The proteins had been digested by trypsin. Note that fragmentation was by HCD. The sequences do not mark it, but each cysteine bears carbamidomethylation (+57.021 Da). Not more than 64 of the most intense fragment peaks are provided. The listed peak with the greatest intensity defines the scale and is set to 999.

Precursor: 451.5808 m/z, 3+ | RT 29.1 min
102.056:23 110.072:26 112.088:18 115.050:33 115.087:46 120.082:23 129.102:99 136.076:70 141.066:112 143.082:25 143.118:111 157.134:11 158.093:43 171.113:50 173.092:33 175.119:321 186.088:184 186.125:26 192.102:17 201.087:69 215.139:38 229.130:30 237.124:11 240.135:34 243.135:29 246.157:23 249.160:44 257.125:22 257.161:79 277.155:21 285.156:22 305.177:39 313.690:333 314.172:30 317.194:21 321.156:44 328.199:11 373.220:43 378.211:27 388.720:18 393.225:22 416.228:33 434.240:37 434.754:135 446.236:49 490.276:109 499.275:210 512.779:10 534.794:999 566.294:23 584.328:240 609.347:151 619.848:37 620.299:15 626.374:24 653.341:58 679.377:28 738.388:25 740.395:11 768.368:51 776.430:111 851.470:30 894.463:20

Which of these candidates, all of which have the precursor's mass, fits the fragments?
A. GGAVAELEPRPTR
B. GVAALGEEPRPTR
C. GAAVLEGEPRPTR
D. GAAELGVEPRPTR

A
The b and y ion matches total 13 for A, 5 for B, 5 for C and 5 for D.

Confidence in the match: 99%
Labelled peaks: 175.12 y1, 373.22 y3, 626.37 y5, 313.69 y5(2+), 378.21 y6(2+), 434.75 y7(2+), 499.28 y8(2+), 534.79 y9(2+), 584.33 y10(2+), 619.85 y11(2+), 115.05 b2, 186.09 b3, 285.16 b4, 609.35 y5-NH3, 305.18 y5-NH3(2+), 738.39 y6-NH3, 851.47 y7-NH3, 158.09 a3, 257.16 a4, 143.12 int AV-CO, 171.11 int AV, 173.09 int AE-CO, 201.09 int AE, 215.14 int EL-CO, 243.14 int EL, 314.17 int AEL, 102.06 immonium E, 112.09 immonium R-NH3